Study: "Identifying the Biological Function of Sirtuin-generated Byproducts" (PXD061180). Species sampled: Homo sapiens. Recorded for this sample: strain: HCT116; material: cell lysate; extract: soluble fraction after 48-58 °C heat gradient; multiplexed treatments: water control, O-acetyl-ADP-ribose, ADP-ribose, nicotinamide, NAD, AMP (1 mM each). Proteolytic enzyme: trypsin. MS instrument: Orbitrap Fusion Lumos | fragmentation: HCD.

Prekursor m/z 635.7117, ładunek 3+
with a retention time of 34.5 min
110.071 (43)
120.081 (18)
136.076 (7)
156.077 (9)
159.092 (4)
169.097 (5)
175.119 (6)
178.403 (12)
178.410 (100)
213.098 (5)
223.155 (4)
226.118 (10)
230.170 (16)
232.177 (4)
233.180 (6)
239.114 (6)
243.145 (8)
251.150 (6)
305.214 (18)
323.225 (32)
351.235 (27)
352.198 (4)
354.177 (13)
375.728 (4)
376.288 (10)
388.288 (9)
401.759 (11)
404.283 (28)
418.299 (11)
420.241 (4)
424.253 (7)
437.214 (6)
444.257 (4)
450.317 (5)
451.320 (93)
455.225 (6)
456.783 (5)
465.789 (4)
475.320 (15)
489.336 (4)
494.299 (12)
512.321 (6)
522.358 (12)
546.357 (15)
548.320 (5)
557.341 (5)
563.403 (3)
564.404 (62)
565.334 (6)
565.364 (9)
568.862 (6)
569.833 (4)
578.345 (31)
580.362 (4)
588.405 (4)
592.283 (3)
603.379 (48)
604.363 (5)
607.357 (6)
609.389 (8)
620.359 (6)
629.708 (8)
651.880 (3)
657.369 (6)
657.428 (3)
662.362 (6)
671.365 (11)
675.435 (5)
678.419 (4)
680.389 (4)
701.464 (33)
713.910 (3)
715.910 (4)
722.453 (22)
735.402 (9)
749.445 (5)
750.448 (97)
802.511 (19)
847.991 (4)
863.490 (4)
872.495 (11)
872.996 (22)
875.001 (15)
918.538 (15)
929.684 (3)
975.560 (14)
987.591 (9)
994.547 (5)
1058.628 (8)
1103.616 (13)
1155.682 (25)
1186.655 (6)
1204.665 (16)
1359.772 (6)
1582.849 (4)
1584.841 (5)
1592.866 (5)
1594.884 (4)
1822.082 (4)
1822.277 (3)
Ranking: {"(tmtpro)-VAAGFPAGQTHLK(tmtpro)": 0.99}
Chemical formula: C75[13C]14H143N19[15N]4O22; Monoisotopic mass: 1904.1129 Da; Matched intensity: 64%; Order not shown by the fragments: none
Labelled peaks:
110.071 → immonium H
120.081 → immonium F
169.097 → internal PA
223.155 → internal HL-CO
226.118 → internal PAG
239.114 → internal TH
251.150 → internal HL
305.214 → tag ion
351.235 → y3²⁺
352.198 → internal THL
354.177 → internal PAGQ
376.288 → a1
401.759 → y4²⁺
404.283 → b1
451.320 → y1
455.225 → internal PAGQT
456.783 → y5-H2O²⁺
465.789 → y5²⁺
475.320 → b2
494.299 → y6²⁺
546.357 → b3
564.404 → y2
569.833 → y8-NH3²⁺
578.345 → y8²⁺
592.283 → internal PAGQTH
603.379 → b4
629.708 → p-H2O³⁺
651.880 → y9²⁺
662.362 → b11-H2O²⁺
671.365 → b11²⁺
680.389 → y10²⁺
701.464 → y3
715.910 → y11²⁺
722.453 → a5
750.448 → b5
802.511 → y4
918.538 → b7
975.560 → b8
987.591 → y6
1058.628 → y7
1103.616 → b9
1155.682 → y8
1186.655 → b10-H2O
1204.665 → b10
1359.772 → y10